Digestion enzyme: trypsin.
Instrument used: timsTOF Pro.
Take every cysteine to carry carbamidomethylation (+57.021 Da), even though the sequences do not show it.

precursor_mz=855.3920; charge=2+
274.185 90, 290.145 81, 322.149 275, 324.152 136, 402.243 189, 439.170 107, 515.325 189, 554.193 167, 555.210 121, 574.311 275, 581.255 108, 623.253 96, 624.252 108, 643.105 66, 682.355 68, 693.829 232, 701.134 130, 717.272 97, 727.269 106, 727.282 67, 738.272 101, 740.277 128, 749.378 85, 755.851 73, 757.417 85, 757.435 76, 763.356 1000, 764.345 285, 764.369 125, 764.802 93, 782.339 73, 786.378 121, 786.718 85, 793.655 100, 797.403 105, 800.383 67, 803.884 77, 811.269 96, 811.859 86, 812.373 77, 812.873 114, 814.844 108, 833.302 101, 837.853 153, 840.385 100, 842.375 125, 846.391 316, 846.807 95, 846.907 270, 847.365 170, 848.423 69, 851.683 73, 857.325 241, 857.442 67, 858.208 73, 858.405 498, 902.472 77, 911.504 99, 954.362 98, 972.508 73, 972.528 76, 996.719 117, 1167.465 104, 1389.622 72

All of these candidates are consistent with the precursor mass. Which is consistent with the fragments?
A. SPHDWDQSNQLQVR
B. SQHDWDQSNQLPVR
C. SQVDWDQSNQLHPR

A, sequence SPHDWDQSNQLQVR.

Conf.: firm, 99%
Peak assignments:
- 274.185: y2
- 322.149: b3
- 402.243: y3
- 439.170: internal HDW
- 515.325: y4
- 554.193: internal HDWD
- 623.253: b5
- 738.272: b6
- 757.435: y6
- 763.356: y12^2+
- 846.391: prec-H2O^2+
- 972.528: y8